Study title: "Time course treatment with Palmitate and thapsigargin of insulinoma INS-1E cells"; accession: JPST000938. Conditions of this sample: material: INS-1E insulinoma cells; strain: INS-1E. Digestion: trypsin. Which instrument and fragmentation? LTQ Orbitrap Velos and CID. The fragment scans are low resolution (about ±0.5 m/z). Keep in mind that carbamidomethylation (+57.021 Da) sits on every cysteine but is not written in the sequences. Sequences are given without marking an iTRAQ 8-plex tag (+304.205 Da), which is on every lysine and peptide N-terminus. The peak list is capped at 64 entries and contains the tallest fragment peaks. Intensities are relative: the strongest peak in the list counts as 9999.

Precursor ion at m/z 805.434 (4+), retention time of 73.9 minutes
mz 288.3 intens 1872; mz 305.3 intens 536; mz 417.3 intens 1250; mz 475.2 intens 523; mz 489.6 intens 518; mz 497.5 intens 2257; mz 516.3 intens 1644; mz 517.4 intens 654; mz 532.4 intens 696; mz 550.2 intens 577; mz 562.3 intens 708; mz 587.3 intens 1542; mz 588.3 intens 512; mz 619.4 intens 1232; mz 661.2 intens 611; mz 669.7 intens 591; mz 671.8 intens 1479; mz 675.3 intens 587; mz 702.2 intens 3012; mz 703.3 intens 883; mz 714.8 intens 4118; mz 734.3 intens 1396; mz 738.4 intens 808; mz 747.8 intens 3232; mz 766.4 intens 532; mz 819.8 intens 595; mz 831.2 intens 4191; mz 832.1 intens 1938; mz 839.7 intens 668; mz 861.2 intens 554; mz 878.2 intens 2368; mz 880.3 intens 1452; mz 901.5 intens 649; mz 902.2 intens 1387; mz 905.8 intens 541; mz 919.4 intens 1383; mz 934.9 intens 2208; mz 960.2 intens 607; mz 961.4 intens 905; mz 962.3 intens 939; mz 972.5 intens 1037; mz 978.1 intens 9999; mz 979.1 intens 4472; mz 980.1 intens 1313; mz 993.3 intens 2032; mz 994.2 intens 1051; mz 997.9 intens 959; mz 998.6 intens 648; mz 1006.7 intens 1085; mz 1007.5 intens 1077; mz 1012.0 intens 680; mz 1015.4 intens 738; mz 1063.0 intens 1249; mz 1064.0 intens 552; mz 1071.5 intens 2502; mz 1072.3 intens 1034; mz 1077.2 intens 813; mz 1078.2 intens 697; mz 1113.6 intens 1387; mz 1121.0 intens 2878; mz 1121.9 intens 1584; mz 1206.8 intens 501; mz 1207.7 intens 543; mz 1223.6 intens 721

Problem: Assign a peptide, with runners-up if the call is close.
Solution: NLSFNITEDELKEVFEDAVEIR
Posterior probability: 0.99
Competing matches: -

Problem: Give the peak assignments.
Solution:
- y3, 417.3
- y4, 516.3
- y5, 587.3
- y6, 702.2
- y7, 831.2
- y8, 978.1
- y8^2, 489.6
- y9, 1077.2
- y11^2, 819.8
- y16^2, 1113.6
- b3, 619.4
- b4, 766.4
- b5, 880.3
- b6, 993.3
- b8, 1223.6
- b10^2, 734.3
- b12^2, 1006.7
- b13^2, 1071.5
- b14^2, 1121.0
- y4+i, 517.4
- y5+i, 588.3
- y6+i, 703.3
- y7+i, 832.1
- y8+i, 979.1
- b6+i, 994.2
- y9+i, 1078.2

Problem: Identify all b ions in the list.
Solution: b3, b4, b5, b6, b8, b10, b12, b13 and b14.

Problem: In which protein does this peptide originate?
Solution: Nucleolin (Ncl, P13383, Rattus norvegicus), residues 403 to 424; the same sequence is also encoded elsewhere (other genes: 1).

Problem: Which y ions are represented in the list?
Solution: y3, y4, y5, y6, y7, y8, y9, y11 and y16.

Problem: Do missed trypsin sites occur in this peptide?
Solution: 1 found, after K12.